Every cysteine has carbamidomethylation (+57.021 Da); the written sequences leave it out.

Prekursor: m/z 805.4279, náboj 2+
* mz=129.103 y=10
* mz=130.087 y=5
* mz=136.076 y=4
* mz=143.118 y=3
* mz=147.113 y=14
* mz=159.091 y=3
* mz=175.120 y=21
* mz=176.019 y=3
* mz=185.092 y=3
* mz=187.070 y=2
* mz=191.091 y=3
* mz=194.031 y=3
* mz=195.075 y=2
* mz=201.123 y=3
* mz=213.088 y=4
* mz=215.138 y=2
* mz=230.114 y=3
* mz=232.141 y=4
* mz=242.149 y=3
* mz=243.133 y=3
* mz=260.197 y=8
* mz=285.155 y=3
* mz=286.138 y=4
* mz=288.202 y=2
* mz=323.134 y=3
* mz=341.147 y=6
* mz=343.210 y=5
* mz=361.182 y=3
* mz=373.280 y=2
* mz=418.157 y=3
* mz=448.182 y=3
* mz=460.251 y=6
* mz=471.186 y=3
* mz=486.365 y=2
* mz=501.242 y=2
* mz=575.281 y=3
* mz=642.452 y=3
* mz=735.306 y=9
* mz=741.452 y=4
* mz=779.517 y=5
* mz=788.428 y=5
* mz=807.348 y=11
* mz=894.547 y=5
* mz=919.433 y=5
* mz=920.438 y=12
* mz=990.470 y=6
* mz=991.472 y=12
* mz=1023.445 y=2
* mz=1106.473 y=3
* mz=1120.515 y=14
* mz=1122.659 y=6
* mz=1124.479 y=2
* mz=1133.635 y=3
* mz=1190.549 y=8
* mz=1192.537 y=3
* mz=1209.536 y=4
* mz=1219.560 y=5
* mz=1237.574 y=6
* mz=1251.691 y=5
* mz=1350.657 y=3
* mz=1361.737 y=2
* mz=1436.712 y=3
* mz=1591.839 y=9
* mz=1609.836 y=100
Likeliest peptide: ETQEDIDHGVLLLK
Match confidence: very high
PTMs: none | Elemental formula: C70H116N18O25 | From protein: Uncharacterized protein (SRIMR7_39180, A0ABY3ZD09) | Neutral mass: 1608.841 Da | Order taken from the database: E1-Q3, D5-I6, G9-V10
Interpreted peaks: 147.11 y1, 260.20 y2, 373.28 y3, 486.37 y4, 642.45 y6, 779.52 y7, 894.55 y8, 1122.66 y10, 1251.69 y11, 1124.48 b10, 1237.57 b11, 1350.66 b12, 129.10 y1-H2O, 130.09 y1-NH3, 1361.74 y12-H2O, 213.09 b2-H2O, 341.15 b3-H2O, 1106.47 b10-H2O, 1219.56 b11-H2O, 1609.84 precursor

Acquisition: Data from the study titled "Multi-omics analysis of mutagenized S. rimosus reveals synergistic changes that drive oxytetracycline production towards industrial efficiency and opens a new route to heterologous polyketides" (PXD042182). Species of origin: Streptomyces rimosus subsp. rimosus. The sample: material: cells. Cleaved with trypsin. MS/MS acquired on Q Exactive HF. The software merged each recognised isotope cluster into one peak at charge 1.